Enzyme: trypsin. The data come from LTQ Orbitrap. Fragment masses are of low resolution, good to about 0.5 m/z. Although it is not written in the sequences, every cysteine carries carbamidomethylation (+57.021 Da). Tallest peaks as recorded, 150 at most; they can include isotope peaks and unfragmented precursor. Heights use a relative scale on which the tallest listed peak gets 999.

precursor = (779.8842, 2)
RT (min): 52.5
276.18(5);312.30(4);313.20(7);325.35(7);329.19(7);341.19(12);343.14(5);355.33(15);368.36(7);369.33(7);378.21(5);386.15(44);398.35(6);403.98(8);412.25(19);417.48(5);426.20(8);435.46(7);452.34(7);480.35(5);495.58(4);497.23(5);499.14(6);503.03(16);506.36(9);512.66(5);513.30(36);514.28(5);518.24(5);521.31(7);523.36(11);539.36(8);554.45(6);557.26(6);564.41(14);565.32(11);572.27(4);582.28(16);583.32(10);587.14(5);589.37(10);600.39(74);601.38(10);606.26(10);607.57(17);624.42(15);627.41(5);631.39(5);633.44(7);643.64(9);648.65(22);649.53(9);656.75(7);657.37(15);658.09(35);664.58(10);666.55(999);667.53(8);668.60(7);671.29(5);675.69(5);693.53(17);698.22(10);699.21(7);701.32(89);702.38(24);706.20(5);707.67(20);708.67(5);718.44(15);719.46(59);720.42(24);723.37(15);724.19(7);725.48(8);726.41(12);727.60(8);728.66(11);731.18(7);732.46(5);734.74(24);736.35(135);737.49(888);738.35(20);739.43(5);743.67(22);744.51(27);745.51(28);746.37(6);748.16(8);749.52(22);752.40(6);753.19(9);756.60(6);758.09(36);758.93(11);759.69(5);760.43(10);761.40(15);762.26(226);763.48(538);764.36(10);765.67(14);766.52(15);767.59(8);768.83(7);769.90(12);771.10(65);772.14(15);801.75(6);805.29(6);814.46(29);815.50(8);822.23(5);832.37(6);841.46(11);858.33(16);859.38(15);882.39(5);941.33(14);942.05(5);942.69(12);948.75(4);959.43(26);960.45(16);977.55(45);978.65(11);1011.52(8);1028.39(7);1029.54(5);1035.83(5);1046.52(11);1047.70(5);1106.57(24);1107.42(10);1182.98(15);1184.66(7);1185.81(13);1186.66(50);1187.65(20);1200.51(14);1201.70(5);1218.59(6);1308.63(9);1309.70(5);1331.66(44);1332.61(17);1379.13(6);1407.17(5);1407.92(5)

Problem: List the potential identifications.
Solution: LNPQEYLTSTACR[Label:13C(6)]
Probability correct: 99%

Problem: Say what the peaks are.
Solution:
mz,ion
666.55,y(11)^2
701.32,y(6)
600.39,y(5)
771.10,precursor-H2O^2
977.55,y(8)
1331.66,y(11)
513.30,y(4)
814.46,y(7)
745.51,b(6)
1106.57,y(9)
702.38,y(6) isotope
1332.61,y(11) isotope
978.65,y(8) isotope
1107.42,y(9) isotope
601.38,y(5) isotope
815.50,y(7) isotope
746.37,b(6) isotope
514.28,y(4) isotope

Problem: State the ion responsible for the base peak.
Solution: For m/z 666.55, the assignment is y(11)^2: the last 11 residues (PQEYLTSTACR), charge 2+.

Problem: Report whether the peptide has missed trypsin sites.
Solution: None present.